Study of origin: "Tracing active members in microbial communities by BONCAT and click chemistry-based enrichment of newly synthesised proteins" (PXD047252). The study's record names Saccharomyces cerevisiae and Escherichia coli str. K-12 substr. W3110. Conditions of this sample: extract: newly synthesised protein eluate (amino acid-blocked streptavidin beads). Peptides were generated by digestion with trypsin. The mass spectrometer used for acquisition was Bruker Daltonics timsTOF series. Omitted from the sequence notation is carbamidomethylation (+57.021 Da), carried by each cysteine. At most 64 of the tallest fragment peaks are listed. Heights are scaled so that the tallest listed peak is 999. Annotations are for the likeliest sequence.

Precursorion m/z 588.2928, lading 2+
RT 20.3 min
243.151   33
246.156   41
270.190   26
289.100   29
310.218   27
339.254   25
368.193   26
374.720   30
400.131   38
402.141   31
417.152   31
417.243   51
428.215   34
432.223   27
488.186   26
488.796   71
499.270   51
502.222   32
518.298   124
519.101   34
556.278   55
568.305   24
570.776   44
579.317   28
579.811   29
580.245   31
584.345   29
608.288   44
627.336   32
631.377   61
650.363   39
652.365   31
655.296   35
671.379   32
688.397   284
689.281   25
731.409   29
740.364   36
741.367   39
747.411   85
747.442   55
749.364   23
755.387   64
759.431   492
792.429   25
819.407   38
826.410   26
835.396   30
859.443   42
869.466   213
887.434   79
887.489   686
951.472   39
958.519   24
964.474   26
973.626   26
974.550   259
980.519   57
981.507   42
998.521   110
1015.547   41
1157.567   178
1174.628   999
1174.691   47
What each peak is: 417.24: y3, 518.30: y4, 631.38: y5, 688.40: y6, 759.43: y7, 887.49: y8, 1015.55: y9, 289.10: b2, 417.15: b3, 488.19: b4, 671.38: y6-NH3, 869.47: y8-H2O, 998.52: y9-NH3, 499.27: y9-H2O++, 400.13: b3-NH3
Best hit: CQQAGLTIER [99%]
PTMs: only the fixed ones
Chemical formula: C47H82N16O17S
Calculated mass: 1174.5765 Da
Bonds covered: 7 of 9
Organism: Escherichia coli
Order taken from the database: I8-R10